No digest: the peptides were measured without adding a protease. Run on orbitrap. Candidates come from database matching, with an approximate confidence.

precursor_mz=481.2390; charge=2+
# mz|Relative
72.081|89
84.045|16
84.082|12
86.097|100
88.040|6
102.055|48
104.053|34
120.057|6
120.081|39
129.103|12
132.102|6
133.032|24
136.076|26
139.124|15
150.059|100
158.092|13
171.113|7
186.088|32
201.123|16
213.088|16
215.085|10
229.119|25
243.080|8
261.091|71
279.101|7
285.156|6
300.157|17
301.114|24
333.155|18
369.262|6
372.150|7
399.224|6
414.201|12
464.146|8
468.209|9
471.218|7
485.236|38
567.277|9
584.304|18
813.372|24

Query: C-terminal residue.
That is methionine (M).

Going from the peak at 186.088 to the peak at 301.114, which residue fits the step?
Difference 115.026, in line with aspartate (D) (residue mass 115.027).

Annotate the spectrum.
150.059 y1 +M, 279.101 y2 +E, 186.088 b2 +NA, 301.114 b3 +D, 414.201 b4 +I, 485.236 b5 +A, 584.304 b6 +V, 261.091 y2-H2O, 468.209 b5-NH3, 567.277 b6-NH3, 158.092 a2, 171.113 AV internal, 201.123 DI-CO internal, 229.119 DI internal, 300.157 ADI internal, 399.224 DIAV internal, 72.081 V immonium, 84.045 E-H2O immonium, 86.097 L/I immonium, 88.040 D immonium, 102.055 E immonium, 104.053 M immonium

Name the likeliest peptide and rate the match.
NADIAVVEM
Confidence: 0.99
Could also be: n/a

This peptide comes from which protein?
Mitogen-activated protein kinase kinase kinase 5 (MAP3K5, Q99683), residues 148 to 156.

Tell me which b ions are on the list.
b2, b3, b4, b5 and b6.

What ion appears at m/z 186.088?
What appears at m/z 186.088 is b2, namely the first 2 residues (NA), charge 1+.

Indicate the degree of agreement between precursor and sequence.
The calculated value is m/z 481.2366, and the resulting error is +5.0 ppm.